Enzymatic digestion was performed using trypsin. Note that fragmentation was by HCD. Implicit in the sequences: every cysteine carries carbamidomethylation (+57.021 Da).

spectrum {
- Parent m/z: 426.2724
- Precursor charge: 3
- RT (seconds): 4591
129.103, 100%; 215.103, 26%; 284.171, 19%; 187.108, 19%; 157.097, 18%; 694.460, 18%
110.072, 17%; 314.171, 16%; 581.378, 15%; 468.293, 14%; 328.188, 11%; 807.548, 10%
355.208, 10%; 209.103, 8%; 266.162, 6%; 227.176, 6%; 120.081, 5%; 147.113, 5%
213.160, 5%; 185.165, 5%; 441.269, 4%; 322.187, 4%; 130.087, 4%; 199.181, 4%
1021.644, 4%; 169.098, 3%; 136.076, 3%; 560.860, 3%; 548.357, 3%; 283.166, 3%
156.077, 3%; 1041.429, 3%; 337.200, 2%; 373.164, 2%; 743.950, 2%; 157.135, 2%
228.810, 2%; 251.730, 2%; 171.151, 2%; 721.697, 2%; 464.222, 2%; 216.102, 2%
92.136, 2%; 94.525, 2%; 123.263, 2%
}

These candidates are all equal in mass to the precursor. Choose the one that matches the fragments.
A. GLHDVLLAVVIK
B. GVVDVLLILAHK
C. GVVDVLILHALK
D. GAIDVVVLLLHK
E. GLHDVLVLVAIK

Result: B, GVVDVLLILAHK. b and y ions that find a matching peak: 1 for A, 10 for B, 8 for C, 2 for D and 1 for E.

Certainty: 0.99
Fragment annotation: 147.11 (y(1)+), 284.17 (y(2)+), 355.21 (y(3)+), 468.29 (y(4)+), 581.38 (y(5)+), 694.46 (y(6)+), 807.55 (y(7)+), 1021.64 (y(9)+), 560.86 (y(10)++), 157.10 (b(2)+), 130.09 (y(1)-NH3+), 266.16 (y(2)-H2O+), 337.20 (y(3)-H2O+), 129.10 (a(2)+), 185.17 (internal VL-CO), 187.11 (internal VD-CO), 199.18 (internal LL-CO), 209.10 (internal AH), 213.16 (internal VL), 215.10 (internal VD), 227.18 (internal LL), 314.17 (internal VVD), 322.19 (internal LAH), 328.19 (internal DVL), 441.27 (internal DVLL), 110.07 (immonium H)